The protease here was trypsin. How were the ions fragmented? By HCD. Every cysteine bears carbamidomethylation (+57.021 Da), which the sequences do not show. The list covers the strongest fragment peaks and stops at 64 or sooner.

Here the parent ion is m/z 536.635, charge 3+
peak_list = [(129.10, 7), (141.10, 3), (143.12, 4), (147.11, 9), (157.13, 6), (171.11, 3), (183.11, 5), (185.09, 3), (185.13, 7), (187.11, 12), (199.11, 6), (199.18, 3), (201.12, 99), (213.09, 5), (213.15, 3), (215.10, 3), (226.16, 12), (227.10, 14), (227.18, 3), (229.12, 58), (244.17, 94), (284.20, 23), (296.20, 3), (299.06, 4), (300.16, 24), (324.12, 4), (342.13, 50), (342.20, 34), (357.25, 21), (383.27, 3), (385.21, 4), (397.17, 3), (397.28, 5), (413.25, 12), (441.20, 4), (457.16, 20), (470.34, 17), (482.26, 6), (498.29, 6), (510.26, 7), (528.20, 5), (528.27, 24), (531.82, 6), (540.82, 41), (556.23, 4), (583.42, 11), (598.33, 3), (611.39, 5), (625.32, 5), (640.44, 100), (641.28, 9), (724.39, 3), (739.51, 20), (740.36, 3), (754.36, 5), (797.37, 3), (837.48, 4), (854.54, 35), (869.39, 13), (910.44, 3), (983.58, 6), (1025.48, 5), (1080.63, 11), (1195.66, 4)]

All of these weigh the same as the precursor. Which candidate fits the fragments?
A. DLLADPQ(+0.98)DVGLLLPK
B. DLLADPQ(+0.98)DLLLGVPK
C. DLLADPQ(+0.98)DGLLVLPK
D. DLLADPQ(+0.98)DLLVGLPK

A fits best. b and y ion matches: 21 for A, 16 for B, 17 for C and 17 for D.

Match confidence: 0.99
Explained peaks: y_1-H2O (129.10), int(GL-CO) (143.12), y_1 (147.11), int(LA-CO) (157.13), int(GL) (171.11), int(DP-CO) (185.09), int(LA) (185.13), int(DV-CO) (187.11), int(PQ(+0.98)-CO) (199.11), int(LL-CO) (199.18), a_2 (201.12), int(DP) (213.09), int(DV) (215.10), y_2-H2O (226.16), int(PQ(+0.98)) (227.10), int(LL) (227.18), b_2 (229.12), y_2 (244.17), int(GLL) (284.20), int(LAD) (300.16), int(DPQ(+0.98)) (342.13), b_3 (342.20), y_3 (357.25), int(VGLL) (383.27), int(DVGL) (385.21), int(GLLL) (397.28), b_4 (413.25), int(PQ(+0.98)DV) (441.20), int(DPQ(+0.98)D) (457.16), y_4 (470.34), y_14 3+ (498.29), b_5-H2O (510.26), b_5 (528.27), y_10-H2O 2+ (531.82), y_10 2+ (540.82), y_5 (583.42), y_11 2+ (598.33), b_6 (625.32), y_6 (640.44), y_7 (739.51), b_7 (754.36), y_8 (854.54), b_8 (869.39), y_9 (983.58), b_10 (1025.48), y_10 (1080.63), y_11 (1195.66)